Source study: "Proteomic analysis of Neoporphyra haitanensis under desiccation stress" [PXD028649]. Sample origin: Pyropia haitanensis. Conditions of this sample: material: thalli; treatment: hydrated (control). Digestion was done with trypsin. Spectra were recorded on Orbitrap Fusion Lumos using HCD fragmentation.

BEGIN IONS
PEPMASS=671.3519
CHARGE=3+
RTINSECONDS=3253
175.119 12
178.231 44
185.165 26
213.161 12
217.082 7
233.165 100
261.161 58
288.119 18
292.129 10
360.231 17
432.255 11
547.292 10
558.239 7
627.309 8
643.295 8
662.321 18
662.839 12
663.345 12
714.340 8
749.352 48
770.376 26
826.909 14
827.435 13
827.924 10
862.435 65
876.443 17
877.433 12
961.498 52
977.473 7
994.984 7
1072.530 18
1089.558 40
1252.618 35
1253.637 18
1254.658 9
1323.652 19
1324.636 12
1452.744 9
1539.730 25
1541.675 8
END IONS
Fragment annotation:
| m/z | ion |
|---|---|
| 175.119 | y1 +R |
| 432.255 | y3 +EK |
| 547.292 | y4 +D |
| 662.321 | y5 +D |
| 749.352 | y6 +S |
| 862.435 | y7 +L |
| 961.498 | y8 +V |
| 1089.558 | y9 +Q |
| 1252.618 | y10 +Y |
| 1323.652 | y11 +A |
| 1539.730 | y13 +SE |
| 770.376 | y13(2+) |
| 826.909 | y14(2+) +I |
| 876.443 | y15(2+) +V |
| 261.161 | b2 +FI |
| 360.231 | b3 +V |
| 1072.530 | y9-17 |
| 233.165 | a2 |
| 185.165 | int(IV-28) |
| 213.161 | int(IV) |
| 217.082 | int(SE) |
| 288.119 | int(SEA) |
| 292.129 | int(YQ) |
Proposed sequence: FIVISEAYQVLSDDEKR
Chance of being right: 99%
Formula: C90H142N22O30
Monoisotopic mass: 2011.0262 Da
Protein match: Uncharacterized protein (I4F81_009159, A0ACC3C8M5)
Location: 324-340
Stretches of unproven order: F1-I2, S5-E6, E15-K16